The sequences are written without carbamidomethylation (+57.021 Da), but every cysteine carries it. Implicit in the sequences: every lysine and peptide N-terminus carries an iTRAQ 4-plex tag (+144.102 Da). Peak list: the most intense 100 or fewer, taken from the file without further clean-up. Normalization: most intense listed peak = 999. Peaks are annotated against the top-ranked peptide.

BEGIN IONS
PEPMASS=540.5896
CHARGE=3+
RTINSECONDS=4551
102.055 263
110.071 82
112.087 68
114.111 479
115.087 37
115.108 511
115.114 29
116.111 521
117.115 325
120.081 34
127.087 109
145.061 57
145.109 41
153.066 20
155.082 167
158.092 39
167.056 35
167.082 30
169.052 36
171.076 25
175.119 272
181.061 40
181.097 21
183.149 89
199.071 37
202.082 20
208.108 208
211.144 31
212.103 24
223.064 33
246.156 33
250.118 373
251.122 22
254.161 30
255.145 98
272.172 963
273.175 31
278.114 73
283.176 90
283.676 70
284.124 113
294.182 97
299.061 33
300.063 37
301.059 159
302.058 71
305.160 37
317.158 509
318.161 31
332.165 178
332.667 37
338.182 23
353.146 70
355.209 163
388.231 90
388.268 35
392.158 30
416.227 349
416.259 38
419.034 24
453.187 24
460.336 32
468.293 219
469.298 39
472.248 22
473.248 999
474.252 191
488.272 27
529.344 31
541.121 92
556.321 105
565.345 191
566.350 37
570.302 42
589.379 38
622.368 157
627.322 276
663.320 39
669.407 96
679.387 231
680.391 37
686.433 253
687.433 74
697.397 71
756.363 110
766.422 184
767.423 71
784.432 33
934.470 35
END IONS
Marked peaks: y1 +R at 175.119 | y2 +P at 272.172 | y3 +T(ph) at 453.187 | y5 +PL at 663.320 | y5^2 at 332.165 | b2 +GD at 317.158 | b3 +V at 416.227 | b4 +G at 473.248 | b5 +P at 570.302 | b6 +G at 627.322 | b7 +E at 756.363 | y1-17 at 158.092 | y2-18 at 254.161 | y2-17 at 255.145 | y3-98 at 355.209 | y4-98 at 468.293 | y5-98 at 565.345 | y5-98^2 at 283.176 | y6-98 at 622.368 | y7-98 at 679.387 | y8-98 at 766.422 | a3 at 388.231 | int. GP-28 at 127.087 | int. SG at 145.061 | int. GP at 155.082 | int. PL-28 at 183.149 | int. SGG at 202.082 | int. PL at 211.144 | int. GPG at 212.103 | int. PGE at 284.124 | int. PLT(ph) at 392.158 | imm. E at 102.055 | imm. R-17 at 112.087 | whole tag at 145.109 | tag reporter at 114.111 | tag reporter at 115.108 | tag reporter at 115.114 | tag reporter at 116.111 | tag reporter at 117.115 | y2+i at 273.175 | y5-98^2+i at 283.676 | b2+i at 318.161 | y5^2+i at 332.667 | y4-98+i at 469.298 | b4+i at 474.252 | y5-98+i at 566.350 | y7-98+i at 680.391 | y8-98+i at 767.423
Ranked matches: {"GDVGPGESGGPLT(ph)PR": "almost certain, 99%"}
Elemental formula: C62[13C]3H107N19[15N]O26P; Calculated mass: 1618.7474 Da; Error: -0.3 ppm; Matched intensity: 76%; Bonds covered: 10 of 14; Protein match: ETS domain-containing transcription factor ERF (Erf, P70459); Order not shown by the fragments: G1-D2, S8-G10, P11-L12

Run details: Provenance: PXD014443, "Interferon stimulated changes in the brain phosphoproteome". The analysed material came from Mus musculus. Recorded for this sample: material: primary astrocytes; extract: singly phosphorylated peptides; fraction: 2. Protease for the digest: trypsin. The mass spectrometer used for acquisition was Q Exactive.